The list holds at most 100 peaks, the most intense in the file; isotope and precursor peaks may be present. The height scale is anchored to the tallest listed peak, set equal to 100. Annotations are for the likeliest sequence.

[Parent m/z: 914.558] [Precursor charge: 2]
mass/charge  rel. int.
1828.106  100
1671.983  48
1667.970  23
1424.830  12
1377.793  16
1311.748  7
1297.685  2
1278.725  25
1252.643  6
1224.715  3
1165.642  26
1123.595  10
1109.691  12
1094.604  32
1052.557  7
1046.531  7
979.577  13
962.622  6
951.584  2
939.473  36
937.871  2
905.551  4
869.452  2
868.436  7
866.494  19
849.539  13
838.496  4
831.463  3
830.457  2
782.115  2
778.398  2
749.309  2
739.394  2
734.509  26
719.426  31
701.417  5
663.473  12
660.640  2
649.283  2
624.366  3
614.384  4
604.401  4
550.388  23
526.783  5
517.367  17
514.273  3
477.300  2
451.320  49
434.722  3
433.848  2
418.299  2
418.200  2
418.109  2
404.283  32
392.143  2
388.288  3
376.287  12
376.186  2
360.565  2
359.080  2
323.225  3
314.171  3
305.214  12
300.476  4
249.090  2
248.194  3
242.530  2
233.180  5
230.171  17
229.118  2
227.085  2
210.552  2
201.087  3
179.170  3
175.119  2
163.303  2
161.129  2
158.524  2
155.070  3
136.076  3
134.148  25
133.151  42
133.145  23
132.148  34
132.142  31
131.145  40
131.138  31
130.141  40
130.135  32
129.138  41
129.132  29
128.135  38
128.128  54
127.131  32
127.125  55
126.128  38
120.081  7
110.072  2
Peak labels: y1 +K[TMTpro] = 451.320 | y2 +V = 550.388 | y3 +I = 663.473 | y4 +A = 734.509 | y5 +D = 849.539 | y6 +I = 962.622 | y7 +F = 1109.691 | y8 +D = 1224.715 | y9 +S = 1311.748 | y10 +L = 1424.830 | b1 +[TMTpro]-V = 404.283 | b2 +L = 517.367 | b3 +S = 604.401 | b4 +D = 719.426 | b5 +F = 866.494 | b6 +I = 979.577 | b7 +D = 1094.604 | b8 +A = 1165.642 | b9 +I = 1278.725 | b10 +V = 1377.793 | b4-H2O = 701.417 | a1 = 376.287 | a5 = 838.496 | a6 = 951.584 | precursor-H2O++ = 905.551 | precursor = 1828.106 | int. ID = 229.118 | int. DFI = 376.186 | immonium F = 120.081 | tag ion = 305.214 | tag reporter = 126.128 | tag reporter = 127.125 | tag reporter = 127.131 | tag reporter = 128.128 | tag reporter = 128.135 | tag reporter = 129.132 | tag reporter = 129.138 | tag reporter = 130.135 | tag reporter = 130.141 | tag reporter = 131.138 | tag reporter = 131.145 | tag reporter = 132.142 | tag reporter = 132.148 | tag reporter = 133.145 | tag reporter = 133.151 | tag reporter = 134.148
Proposed peptide: [TMTpro]-VLSDFIDAIVK[TMTpro]
How sure: confident, 99%
Mods: a TMTpro tag on the N-terminus and a TMTpro tag on K11 | Chemical formula: C73[13C]14H144N14[15N]4O23 | Calculated monoisotopic mass: 1827.1003 Da | Share of listed intensity explained: 81% | Source protein: Protein-serine/threonine kinase (PDK4, A0A9F2KWC9) | Measured neutral mass: 1827.101 Da | Order not shown by the fragments: none

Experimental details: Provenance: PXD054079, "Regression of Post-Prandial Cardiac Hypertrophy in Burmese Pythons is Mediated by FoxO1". Biological source: Python bivittatus. Conditions of this sample: material: heart ventricle tissue; mixed: pooled feeding timepoints (TMT multiplex). Proteins were proteolysed with trypsin. Data acquired on Q Exactive HF-X. Where isotope peaks gave a fragment's charge, it was converted to its singly charged m/z.